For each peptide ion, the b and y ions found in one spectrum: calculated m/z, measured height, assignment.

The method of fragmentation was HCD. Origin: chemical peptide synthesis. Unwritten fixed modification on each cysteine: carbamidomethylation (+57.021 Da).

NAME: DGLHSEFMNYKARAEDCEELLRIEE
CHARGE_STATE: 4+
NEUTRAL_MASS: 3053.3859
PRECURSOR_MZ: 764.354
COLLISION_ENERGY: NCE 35
#Peak m/z	Height	Ion
148.060	0.41	y1
173.056	0.08	b2
277.103	0.06	y2
286.140	0.08	b3
320.140	0.02	b6 2+
386.732	0.04	y6 2+
390.187	0.05	y3
393.674	0.04	b7 2+
423.199	0.42	b4
459.195	0.03	b8 2+
465.212	0.02	b12 3+
510.231	0.22	b5
516.216	0.03	b9 2+
517.245	0.02	b13 3+
546.288	0.46	y4
578.277	0.17	y14 3+
583.939	0.04	b15 3+
595.790	0.03	y9 2+
622.281	0.20	b16 3+
639.273	0.33	b6
659.372	1.00	y5
675.625	0.06	b17 3+
718.639	0.09	b18 3+
757.024	0.04	y18 3+
761.653	0.09	b19 3+
772.456	0.86	y6
786.342	0.58	b7
806.047	0.04	y19 3+
831.394	0.10	y13 2+
866.912	0.56	y14 2+
875.404	0.08	b15 2+
878.072	0.17	y21 3+
889.076	0.03	b22 3+
901.499	0.53	y7
917.382	0.21	b8
923.758	0.13	y22 3+
930.960	0.54	y15 2+
932.918	0.10	b16 2+
1012.491	0.31	y16 2+
1030.542	0.16	y8
1031.425	0.09	b9
1069.513	0.28	y17 2+
1077.454	0.06	b18 2+
1135.033	0.09	y18 2+
1141.976	0.06	b19 2+
1190.572	0.17	y9
1194.488	0.04	b10
1208.567	0.03	y19 2+
1316.604	0.06	y21 2+

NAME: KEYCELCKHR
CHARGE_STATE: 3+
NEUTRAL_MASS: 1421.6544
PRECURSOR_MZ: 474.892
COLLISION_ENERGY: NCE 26
#Peak m/z	Height	Ion
156.593	0.06	y2 2+
175.119	0.21	y1
220.640	0.02	y3 2+
258.145	0.02	b2
300.655	0.07	y4 2+
312.178	0.22	y2
357.197	0.14	y5 2+
421.208	0.02	b3
421.719	0.02	y6 2+
440.273	0.19	y3
501.734	0.18	y7 2+
581.239	0.04	b4
583.266	0.70	y8 2+
600.303	0.32	y4
624.779	0.04	b9 2+
647.787	1.00	y9 2+
710.281	0.14	b5
713.388	0.08	y5
823.365	0.05	b6
842.430	0.06	y6
983.396	0.03	b7
1002.461	0.06	y7
1111.491	0.02	b8

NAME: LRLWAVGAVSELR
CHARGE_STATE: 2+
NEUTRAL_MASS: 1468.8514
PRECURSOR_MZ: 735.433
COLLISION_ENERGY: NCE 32
#Peak m/z	Height	Ion
175.119	0.44	y1
270.192	0.20	b2
288.203	1.00	y2
383.277	0.03	b3
640.393	0.04	b5
678.891	0.08	y12 2+
731.405	0.34	y7
739.461	0.08	b6
830.473	0.20	y8
867.520	0.14	b8
901.510	0.29	y9
966.588	0.11	b9
1087.589	0.26	y10
1182.663	0.76	b11
1200.674	0.33	y11
1295.747	0.17	b12

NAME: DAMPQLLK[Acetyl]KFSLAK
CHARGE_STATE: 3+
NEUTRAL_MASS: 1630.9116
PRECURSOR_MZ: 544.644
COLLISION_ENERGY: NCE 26
#Peak m/z	Height	Ion
187.071	0.08	b2
218.150	0.01	y2
318.112	0.02	b3
545.355	0.01	y9 2+
565.334	0.01	y5
609.384	0.02	y10 2+
657.911	1.00	y11 2+
693.429	0.01	y6
723.431	0.19	y12 2+
863.535	0.01	y7
976.619	0.01	y8
1089.703	0.03	y9

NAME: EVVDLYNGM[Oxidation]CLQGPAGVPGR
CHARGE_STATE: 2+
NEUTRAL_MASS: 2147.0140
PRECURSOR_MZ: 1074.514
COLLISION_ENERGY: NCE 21
#Peak m/z	Height	Ion
175.119	0.02	y1
229.118	0.02	b2
232.140	0.02	y2
329.193	1.00	y3
428.262	0.05	y4
443.214	0.04	b4
485.283	0.10	y5
556.298	0.07	b5
653.373	0.09	y7
710.394	0.27	y8
715.337	0.01	y14 2+
719.361	0.05	b6
796.869	0.03	y15 2+
833.404	0.04	b7
838.453	0.09	y9
853.411	0.03	y16 2+
910.925	0.03	y17 2+
951.537	0.03	y10
960.459	0.04	y18 2+
1037.461	0.02	b9
1111.568	0.05	y11
1197.491	0.02	b10
1258.603	0.01	y12
1310.576	0.04	b11
1315.625	0.10	y13
1429.667	0.11	y14
1438.634	0.09	b12
1495.656	0.04	b13
1592.731	0.07	y15
1663.745	0.03	b15
1720.767	0.01	b16
1819.835	0.18	b17
1820.842	0.15	y17

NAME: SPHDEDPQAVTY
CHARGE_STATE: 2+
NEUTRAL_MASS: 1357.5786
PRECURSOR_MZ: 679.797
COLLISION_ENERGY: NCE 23
#Peak m/z	Height	Ion
182.081	0.12	y1
283.129	1.00	y2
322.151	0.01	b3
382.197	0.07	y3
453.234	0.01	y4
453.683	0.23	b8 2+
489.202	0.97	b9 2+
538.736	0.32	b10 2+
566.221	0.02	b5
589.260	0.51	b11 2+
678.346	0.04	y6
681.247	0.14	b6
906.359	0.16	b8
977.396	0.54	b9
1076.464	0.99	b10
1177.512	0.05	b11

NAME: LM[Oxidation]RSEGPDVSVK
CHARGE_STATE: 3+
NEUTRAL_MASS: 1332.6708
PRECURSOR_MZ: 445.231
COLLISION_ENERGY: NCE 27
#Peak m/z	Height	Ion
147.113	0.23	y1
209.118	0.01	b3 2+
246.181	0.07	y2
252.634	0.04	b4 2+
261.127	0.03	b2
317.155	0.13	b5 2+
322.684	0.46	y6 2+
333.213	0.18	y3
345.666	0.12	b6 2+
351.195	0.18	y7 2+
394.192	0.02	b7 2+
417.228	0.02	b3
432.282	0.27	y4
451.705	0.16	b8 2+
501.240	0.04	b9 2+
504.260	0.04	b4
537.283	0.33	y10 2+
544.756	0.04	b10 2+
547.309	0.29	y5
610.801	1.00	y11 2+
633.302	0.19	b5
644.361	0.26	y6
690.324	0.30	b6
701.383	0.27	y7
830.425	0.02	y8
902.404	0.05	b8

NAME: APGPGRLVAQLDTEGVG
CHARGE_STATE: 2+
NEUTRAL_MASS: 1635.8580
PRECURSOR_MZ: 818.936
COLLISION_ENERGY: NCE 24
#Peak m/z	Height	Ion
169.097	0.03	b2
175.108	0.03	y2
232.129	0.03	y3
361.172	0.03	y4
462.219	0.05	y5
474.275	0.03	b10 2+
530.817	0.04	b11 2+
536.294	0.02	b6
577.246	0.03	y6
588.330	0.16	b12 2+
638.854	0.12	b13 2+
649.378	0.02	b7
690.330	0.03	y7
703.375	0.40	b14 2+
706.381	0.03	y14 2+
731.886	1.00	b15 2+
734.891	0.05	y15 2+
748.446	0.18	b8
781.420	0.69	b16 2+
783.418	0.07	y16 2+
889.426	0.03	y9
947.542	0.12	b10
1060.626	0.12	b11
1175.653	0.12	b12
1276.701	0.06	b13
1405.743	0.04	b14
1462.765	0.05	b15
1468.775	0.03	y15

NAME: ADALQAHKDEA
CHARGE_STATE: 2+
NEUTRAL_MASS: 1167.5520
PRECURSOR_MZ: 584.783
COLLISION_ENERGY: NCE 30
#Peak m/z	Height	Ion
187.071	0.28	b2
258.108	1.00	b3
371.193	0.23	b4
399.691	0.10	y7 2+
456.233	0.26	y8 2+
462.219	0.30	y4
475.738	0.21	b9 2+
491.751	0.85	y9 2+
499.251	0.07	b5
540.259	0.55	b10 2+
549.265	0.48	y10 2+
570.288	0.07	b6
599.278	0.40	y5
670.315	0.51	y6
707.347	0.09	b7
798.374	0.41	y7
835.442	0.08	b8
911.458	0.20	y8
950.469	0.08	b9
982.495	0.17	y9

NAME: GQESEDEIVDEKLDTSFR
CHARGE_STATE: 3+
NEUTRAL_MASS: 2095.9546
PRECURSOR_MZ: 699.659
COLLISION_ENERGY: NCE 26
#Peak m/z	Height	Ion
186.087	0.39	b2
315.130	0.09	b3
402.162	0.01	b4
498.261	0.06	y8 2+
510.267	0.06	y4
555.775	0.09	y9 2+
605.309	0.11	y10 2+
625.294	0.05	y5
661.851	0.09	y11 2+
726.372	0.08	y12 2+
738.378	0.06	y6
783.886	0.22	y13 2+
848.407	0.16	y14 2+
866.473	0.03	y7
891.923	0.64	y15 2+
956.445	1.00	y16 2+
995.516	0.05	y8
1110.543	0.06	y9
1209.611	0.05	y10

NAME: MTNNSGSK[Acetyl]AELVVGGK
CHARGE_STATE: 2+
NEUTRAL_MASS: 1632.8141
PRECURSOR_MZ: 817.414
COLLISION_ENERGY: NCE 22
#Peak m/z	Height	Ion
147.113	0.04	y1
204.134	0.08	y2
233.095	0.09	b2
261.156	1.00	y3
347.138	0.09	b3
360.224	0.84	y4
459.293	0.31	y5
461.181	0.20	b4
548.213	0.38	b5
572.377	0.21	y6
701.370	0.78	y14 2+
751.894	0.21	y15 2+
772.456	0.48	y8
862.372	0.08	b8
933.409	0.07	b9
942.562	0.33	y9
1029.594	0.21	y10
1062.452	0.09	b10
1086.615	0.79	y11
1173.647	0.48	y12
1175.536	0.08	b11
1274.604	0.44	b12
1287.690	0.25	y13
1373.673	0.43	b13
1401.733	0.06	y14

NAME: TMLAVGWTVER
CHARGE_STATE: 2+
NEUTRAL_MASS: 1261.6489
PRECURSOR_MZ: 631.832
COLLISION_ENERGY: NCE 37
#Peak m/z	Height	Ion
175.119	0.46	y1
233.095	0.84	b2
304.162	0.04	y2
346.180	0.35	b3
403.230	0.07	y3
417.217	0.09	b4
504.278	0.15	y4
690.357	0.18	y5
747.378	1.00	y6
846.447	0.61	y7
917.484	0.78	y8
1030.568	0.58	y9

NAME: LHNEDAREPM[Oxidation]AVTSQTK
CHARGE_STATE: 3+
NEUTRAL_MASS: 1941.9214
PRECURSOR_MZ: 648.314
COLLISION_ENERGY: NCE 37
#Peak m/z	Height	Ion
147.113	0.21	y1
248.160	0.34	y2
251.150	1.00	b2
365.193	0.08	b3
376.219	0.05	y3
463.251	0.14	y4
483.225	0.03	b8 2+
489.750	0.02	y9 2+
494.236	0.04	b4
531.752	0.01	b9 2+
564.299	0.17	y5
605.269	0.10	b10 2+
609.263	0.06	b5
640.788	0.09	b11 2+
663.367	0.04	y6
667.840	0.12	y12 2+
690.322	0.03	b12 2+
725.354	0.04	y13 2+
734.404	0.05	y7
740.846	0.01	b13 2+
784.362	0.02	b14 2+
789.875	0.05	y14 2+
836.401	0.01	b7
846.896	0.16	y15 2+
965.444	0.02	b8
978.492	0.03	y9